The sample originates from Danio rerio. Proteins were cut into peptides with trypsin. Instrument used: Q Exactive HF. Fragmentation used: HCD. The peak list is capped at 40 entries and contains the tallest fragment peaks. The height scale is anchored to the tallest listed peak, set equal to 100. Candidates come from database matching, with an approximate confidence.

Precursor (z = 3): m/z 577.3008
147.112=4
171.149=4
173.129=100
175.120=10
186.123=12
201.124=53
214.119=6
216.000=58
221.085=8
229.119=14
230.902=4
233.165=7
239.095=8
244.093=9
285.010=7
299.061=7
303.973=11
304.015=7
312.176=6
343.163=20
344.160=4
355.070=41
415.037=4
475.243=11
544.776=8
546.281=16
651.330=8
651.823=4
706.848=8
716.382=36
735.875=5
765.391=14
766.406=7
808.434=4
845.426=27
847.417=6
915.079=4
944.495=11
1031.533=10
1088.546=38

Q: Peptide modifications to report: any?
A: The answer is no.

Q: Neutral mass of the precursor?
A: (m/z − 1.00728) × 3 = 1728.881 Da.

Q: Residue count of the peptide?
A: It contains 16 residues.

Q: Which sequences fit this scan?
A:
* TVVENVGSVEGLAYHR	99%

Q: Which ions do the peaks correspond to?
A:
173.13  a_2
175.12  y_1
186.12  int(NV-CO)
201.12  b_2
214.12  int(NV)
229.12  int(VE)
244.09  int(EN)
312.18  y_2
343.16  int(VEN)
475.24  y_3
544.78  y_10++
546.28  y_4
651.33  y_12++
706.85  y_13-H2O++
716.38  y_6
765.39  y_14++
845.43  y_7
944.50  y_8
1031.53  y_9
1088.55  y_10

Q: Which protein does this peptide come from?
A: Prolow-density lipoprotein receptor-related protein 1 isoform X1 (lrp1aa, A0AC58GRC7), residues 2296 to 2311.

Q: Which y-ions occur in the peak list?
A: y1, y2, y3, y4, y6, y7, y8, y9, y10, y12 and y14.

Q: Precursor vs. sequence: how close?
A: m/z (calc) = 577.3004; error = +0.6 ppm.

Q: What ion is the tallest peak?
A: That's a_2 at m/z 173.129, in other words the first 2 residues (TV), charge 1+, minus CO.